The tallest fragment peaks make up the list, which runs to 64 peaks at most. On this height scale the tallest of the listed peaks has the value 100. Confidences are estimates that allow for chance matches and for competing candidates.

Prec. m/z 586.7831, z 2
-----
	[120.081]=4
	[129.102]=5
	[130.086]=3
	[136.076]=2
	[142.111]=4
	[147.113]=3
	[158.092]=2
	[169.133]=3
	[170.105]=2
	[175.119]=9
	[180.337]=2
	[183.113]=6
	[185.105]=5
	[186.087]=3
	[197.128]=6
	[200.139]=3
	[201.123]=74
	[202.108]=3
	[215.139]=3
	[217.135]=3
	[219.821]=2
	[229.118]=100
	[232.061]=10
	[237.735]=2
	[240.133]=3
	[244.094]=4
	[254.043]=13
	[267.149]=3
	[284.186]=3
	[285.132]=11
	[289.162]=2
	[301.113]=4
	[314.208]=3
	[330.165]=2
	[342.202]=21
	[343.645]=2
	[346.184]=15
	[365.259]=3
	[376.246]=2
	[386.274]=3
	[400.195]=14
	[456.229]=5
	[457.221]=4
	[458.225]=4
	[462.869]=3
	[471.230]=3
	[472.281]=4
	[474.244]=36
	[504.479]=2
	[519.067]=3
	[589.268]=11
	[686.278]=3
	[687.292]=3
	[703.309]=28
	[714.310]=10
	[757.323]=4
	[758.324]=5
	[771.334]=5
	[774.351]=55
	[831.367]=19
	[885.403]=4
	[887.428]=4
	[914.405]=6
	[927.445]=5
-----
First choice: [Carbamyl]-EIIANDQGNR [moderate, 65%]; alternatively [Carbamyl]-EILANDQGNR [very low, 25%]
Leucine and isoleucine cannot be told apart here.
Assignments for the first candidate: y1 = 175.119, y2 = 289.162, y3 = 346.184, y4 = 474.244, y5 = 589.268, y6 = 703.309, y7 = 774.351, y8 = 887.428, y1-NH3 = 158.092, y4-H2O = 456.229, y4-NH3 = 457.221, y6-NH3 = 686.278, y6-NH3++ = 343.645, y7-NH3 = 757.323, int(AND) = 301.113

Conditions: The sample comes from Homo sapiens. Fragmentation technique: HCD.